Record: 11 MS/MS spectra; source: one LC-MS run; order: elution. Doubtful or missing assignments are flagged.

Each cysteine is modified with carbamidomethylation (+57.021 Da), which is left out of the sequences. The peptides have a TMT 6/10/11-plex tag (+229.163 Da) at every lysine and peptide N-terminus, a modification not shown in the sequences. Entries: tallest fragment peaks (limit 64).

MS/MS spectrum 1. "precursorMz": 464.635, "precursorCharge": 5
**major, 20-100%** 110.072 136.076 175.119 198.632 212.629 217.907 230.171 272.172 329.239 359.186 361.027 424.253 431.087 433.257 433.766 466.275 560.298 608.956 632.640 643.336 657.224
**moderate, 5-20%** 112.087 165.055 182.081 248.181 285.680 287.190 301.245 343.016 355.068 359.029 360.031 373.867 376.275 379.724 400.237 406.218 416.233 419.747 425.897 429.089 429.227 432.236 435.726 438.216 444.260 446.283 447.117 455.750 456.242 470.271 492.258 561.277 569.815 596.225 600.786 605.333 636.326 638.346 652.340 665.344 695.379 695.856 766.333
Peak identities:
175.12  y1
470.27  y4
695.38  y7
600.79  y12²⁺
608.96  y18³⁺
632.64  y19³⁺
287.19  b1
424.25  b2
212.63  b2²⁺
560.30  b9²⁺
373.87  b9³⁺
406.22  b10³⁺
652.34  b11²⁺
695.86  b12²⁺
643.34  b11-H2O²⁺
110.07  Imm-H
112.09  Imm-R-NH3
230.17  intact tag
Best candidate: GHAGGQRPEPSSPDGPAPPTR with a sodium ion in place of a proton (+21.982 Da); the site is not settled
Probability correct: 90%

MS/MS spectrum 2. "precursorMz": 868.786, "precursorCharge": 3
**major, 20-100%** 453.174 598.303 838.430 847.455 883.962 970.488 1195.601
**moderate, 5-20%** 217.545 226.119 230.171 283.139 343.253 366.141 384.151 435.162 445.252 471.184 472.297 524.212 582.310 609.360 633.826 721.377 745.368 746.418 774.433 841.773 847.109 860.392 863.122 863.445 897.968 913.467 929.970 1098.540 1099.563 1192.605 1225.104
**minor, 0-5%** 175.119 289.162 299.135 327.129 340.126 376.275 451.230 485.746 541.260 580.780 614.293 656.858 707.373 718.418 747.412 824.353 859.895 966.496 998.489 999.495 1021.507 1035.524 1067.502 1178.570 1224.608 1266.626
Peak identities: none
Best candidate: unknown

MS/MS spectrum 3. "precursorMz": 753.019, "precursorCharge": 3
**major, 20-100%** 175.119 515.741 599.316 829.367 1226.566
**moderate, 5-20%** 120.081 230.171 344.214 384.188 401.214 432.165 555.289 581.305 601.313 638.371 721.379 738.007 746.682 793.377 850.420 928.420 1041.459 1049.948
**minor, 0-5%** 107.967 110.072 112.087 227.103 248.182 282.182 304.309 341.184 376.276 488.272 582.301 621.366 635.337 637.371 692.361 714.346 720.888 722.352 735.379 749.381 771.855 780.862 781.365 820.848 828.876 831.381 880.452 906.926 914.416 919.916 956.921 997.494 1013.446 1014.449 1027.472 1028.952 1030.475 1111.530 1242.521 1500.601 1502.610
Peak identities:
175.12  y1
401.21  y3
599.32  y5
714.35  y6
1030.48  y8
515.74  y8²⁺
956.92  y17²⁺
344.21  b1
488.27  b3
635.34  b4
692.36  b5
749.38  b6
850.42  b7
997.49  b8
1111.53  b9
1226.57  b10
771.86  b12²⁺
829.37  b13²⁺
928.42  b15²⁺
1041.46  b17²⁺
384.19  y3-NH3
581.31  y5-H2O
1013.45  y8-NH3
1242.52  y10-NH3
820.85  b13-NH3²⁺
919.92  b15-NH3²⁺
746.68  prec-H2O³⁺
227.10  internal PE
432.17  internal DCR
112.09  Imm-R-NH3
120.08  Imm-F
230.17  intact tag
1014.45  y8-NH3+i
Best candidate: NGSFGGTFNDCRDPTPER via the M+1 peak
Probability correct: 99%

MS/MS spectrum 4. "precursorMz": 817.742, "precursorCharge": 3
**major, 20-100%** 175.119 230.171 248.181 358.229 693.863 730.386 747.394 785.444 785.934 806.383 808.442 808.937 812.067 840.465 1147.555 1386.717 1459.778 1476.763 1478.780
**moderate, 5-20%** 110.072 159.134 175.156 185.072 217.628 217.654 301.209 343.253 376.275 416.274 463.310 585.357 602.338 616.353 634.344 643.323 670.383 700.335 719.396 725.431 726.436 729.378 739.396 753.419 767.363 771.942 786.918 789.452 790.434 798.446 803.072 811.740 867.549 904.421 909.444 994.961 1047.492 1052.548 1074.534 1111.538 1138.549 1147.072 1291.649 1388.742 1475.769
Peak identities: none
Best candidate: no confident match

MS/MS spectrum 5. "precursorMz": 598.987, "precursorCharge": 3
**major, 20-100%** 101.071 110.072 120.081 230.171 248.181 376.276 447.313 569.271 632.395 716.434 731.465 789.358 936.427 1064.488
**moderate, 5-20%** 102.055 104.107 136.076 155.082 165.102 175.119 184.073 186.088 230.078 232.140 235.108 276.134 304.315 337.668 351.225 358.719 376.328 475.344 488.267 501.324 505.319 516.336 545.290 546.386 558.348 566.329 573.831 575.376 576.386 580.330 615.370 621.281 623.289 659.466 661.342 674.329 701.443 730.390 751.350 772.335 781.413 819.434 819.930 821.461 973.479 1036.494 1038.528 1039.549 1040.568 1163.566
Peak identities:
376.28  y1
447.31  y2
575.38  y3
632.40  y4
731.47  y5
545.29  b3
674.33  b4
789.36  b5
936.43  b6
1064.49  b7
1163.57  b8
558.35  y3-NH3
615.37  y4-NH3
772.34  b5-NH3
1036.49  a7
186.09  internal GQ
276.13  internal FQ
101.07  Imm-Q
102.06  Imm-E
120.08  Imm-F
230.17  intact tag
Best candidate: SNNEDFQVGQAK
Probability correct: 99%

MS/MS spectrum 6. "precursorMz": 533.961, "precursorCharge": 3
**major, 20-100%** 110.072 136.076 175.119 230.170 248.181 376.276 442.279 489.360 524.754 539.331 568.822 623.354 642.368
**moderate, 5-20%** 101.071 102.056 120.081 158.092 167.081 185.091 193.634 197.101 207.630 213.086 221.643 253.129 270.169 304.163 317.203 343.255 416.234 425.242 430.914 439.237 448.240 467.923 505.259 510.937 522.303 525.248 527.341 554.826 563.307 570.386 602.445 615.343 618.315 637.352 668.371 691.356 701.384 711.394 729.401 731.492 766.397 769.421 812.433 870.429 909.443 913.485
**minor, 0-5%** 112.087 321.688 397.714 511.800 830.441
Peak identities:
175.12  y1
442.28  y4
221.64  y4²⁺
539.33  y5
270.17  y5²⁺
668.37  y6
769.42  y7
317.20  b1
527.34  b3
642.37  b4
729.40  b5
830.44  b6
158.09  y1-NH3
522.30  y5-NH3
711.39  b5-H2O
812.43  b6-H2O
913.49  b7-H2O
102.06  Imm-E
112.09  Imm-R-NH3
230.17  intact tag
Best candidate: SPLDSTTEPPAVR via the M+1 peak
Probability correct: 99%

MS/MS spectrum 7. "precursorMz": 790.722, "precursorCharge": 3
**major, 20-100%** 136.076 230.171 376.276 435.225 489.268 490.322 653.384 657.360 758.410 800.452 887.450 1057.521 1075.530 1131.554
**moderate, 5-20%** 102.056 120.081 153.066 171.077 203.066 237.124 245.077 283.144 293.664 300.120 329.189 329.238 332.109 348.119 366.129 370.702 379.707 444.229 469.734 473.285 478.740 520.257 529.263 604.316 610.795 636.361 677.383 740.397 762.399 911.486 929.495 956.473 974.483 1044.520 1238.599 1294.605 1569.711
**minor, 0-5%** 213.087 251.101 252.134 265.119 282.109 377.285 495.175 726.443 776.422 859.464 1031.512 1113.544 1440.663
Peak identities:
376.28  y1
490.32  y2
653.38  y3
800.45  y4
929.50  y5
1044.52  y6
1131.55  y7
1294.61  y8
329.24  b1
489.27  b2
657.36  b4
758.41  b5
887.45  b6
974.48  b7
1075.53  b8
1238.60  b9
1440.66  b11
1569.71  b12
636.36  y3-NH3
911.49  y5-H2O
1113.54  y7-H2O
740.40  b5-H2O
956.47  b7-H2O
1057.52  b8-H2O
203.07  internal SD
237.12  internal TY-CO
245.08  internal DE
251.10  internal YS
265.12  internal TY
332.11  internal SDE
348.12  internal YSD-H2O
366.13  internal YSD
495.18  internal YSDE
102.06  Imm-E
120.08  Imm-F
136.08  Imm-Y
230.17  intact tag
Best candidate: VCPATESTYSDEFYNK via the M+1 peak
Probability correct: 99%

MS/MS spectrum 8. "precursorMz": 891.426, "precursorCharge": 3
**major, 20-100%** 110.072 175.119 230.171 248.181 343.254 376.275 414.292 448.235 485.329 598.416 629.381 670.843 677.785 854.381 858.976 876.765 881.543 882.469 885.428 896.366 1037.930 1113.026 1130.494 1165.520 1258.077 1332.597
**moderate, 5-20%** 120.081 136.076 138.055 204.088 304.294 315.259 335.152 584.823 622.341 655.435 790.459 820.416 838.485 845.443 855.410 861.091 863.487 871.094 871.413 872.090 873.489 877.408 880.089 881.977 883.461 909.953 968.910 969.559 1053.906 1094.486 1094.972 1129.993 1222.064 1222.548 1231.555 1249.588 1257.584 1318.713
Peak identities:
175.12  y1
335.15  y2
448.24  y3
854.38  y6
1130.49  y8
1231.56  y9
1332.60  y10
896.37  y15²⁺
1037.93  y18²⁺
1094.49  y19²⁺
1129.99  y20²⁺
1165.52  y21²⁺
343.25  b1
414.29  b2
485.33  b3
598.42  b4
655.44  b5
881.54  b7
670.84  b12²⁺
909.95  b16²⁺
1113.03  b19²⁺
1249.59  b21²⁺
315.26  a1
885.43  prec-H2O³⁺
110.07  Imm-H
120.08  Imm-F
136.08  Imm-Y
230.17  intact tag
Best candidate: LAALGPEGAHGDTTFEYQDLCR and a sodium ion in place of a proton (+21.982 Da), position not fixed by the fragments
Probability correct: 90%

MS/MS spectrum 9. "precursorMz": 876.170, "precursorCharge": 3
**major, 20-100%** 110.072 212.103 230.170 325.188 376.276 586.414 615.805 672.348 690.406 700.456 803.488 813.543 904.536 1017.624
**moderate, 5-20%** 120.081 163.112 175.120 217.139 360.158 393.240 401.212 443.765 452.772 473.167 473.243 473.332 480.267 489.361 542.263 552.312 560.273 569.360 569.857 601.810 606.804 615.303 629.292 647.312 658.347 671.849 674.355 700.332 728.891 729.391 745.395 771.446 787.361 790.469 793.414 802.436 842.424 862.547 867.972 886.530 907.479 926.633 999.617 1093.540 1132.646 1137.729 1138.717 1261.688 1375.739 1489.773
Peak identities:
376.28  y1
489.36  y2
586.41  y3
700.46  y4
813.54  y5
926.63  y6
1137.73  y8
569.36  y8²⁺
393.24  b1
480.27  b2
690.41  b4
803.49  b5
904.54  b6
1017.62  b7
1132.65  b8
1261.69  b9
1375.74  b10
1489.77  b11
886.53  b6-H2O
999.62  b7-H2O
212.10  internal NP
325.19  internal PNL
473.17  internal N[Deamidated]ENN
552.31  internal PNLIN
230.17  intact tag
Best candidate: YSPLITIN[Deamidated]ENNPNLINPIK
Probability correct: 98%

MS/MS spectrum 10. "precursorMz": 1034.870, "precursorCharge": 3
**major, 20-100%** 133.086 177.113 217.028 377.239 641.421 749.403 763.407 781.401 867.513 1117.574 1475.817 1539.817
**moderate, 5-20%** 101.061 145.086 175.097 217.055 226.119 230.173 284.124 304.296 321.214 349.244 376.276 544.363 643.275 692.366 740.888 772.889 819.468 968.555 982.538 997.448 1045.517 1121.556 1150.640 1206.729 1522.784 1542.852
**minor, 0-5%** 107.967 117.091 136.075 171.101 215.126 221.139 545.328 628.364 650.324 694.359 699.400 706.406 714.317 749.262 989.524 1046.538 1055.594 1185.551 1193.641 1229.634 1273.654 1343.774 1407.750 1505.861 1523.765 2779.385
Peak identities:
376.28  y1
544.36  y3
641.42  y4
321.21  y4²⁺
867.51  y6
968.56  y7
1055.59  y8
1121.56  y19²⁺
650.32  b3
763.41  b4
1046.54  b6
1117.57  b7
982.54  b6-CH4SO
230.17  intact tag
Best candidate: CM[Oxidation]LLPWAPADMLDLSSSTPEPPAK via the M+1 peak
Probability correct: 99%

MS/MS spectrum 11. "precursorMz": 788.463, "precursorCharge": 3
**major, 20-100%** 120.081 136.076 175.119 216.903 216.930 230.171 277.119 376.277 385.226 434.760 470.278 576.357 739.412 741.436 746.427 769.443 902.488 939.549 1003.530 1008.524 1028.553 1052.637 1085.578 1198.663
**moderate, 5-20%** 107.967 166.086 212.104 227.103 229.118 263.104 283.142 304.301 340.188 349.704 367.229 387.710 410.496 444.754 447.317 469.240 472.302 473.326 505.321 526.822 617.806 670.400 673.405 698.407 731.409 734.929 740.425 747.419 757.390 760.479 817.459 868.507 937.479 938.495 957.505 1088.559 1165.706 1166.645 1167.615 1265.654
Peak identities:
175.12  y1
746.43  y6
817.46  y7
1028.55  y9
1085.58  y10
1198.66  y11
698.41  b6
769.44  b7
868.51  b8
939.55  b9
1052.64  b10
283.14  internal PNA
120.08  Imm-F
230.17  intact tag
Best candidate: PTGGVGAVALLIGPNAPVIFDR
Probability correct: 99%

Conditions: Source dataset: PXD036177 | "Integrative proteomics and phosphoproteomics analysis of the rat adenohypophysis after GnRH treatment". Source species: Rattus norvegicus. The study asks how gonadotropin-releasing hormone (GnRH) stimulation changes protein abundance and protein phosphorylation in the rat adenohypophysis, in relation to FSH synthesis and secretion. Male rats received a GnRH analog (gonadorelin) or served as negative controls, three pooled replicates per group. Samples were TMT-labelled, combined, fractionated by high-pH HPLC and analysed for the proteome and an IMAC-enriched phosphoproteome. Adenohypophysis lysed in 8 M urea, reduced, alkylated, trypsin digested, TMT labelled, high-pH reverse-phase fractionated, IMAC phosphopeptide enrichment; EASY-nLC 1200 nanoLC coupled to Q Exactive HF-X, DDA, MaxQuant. Recorded for this sample: material: adenohypophysis; multiplexed conditions: negative control and GnRH (gonadorelin) treated. Digestion enzyme: trypsin. Note that fragmentation was by HCD.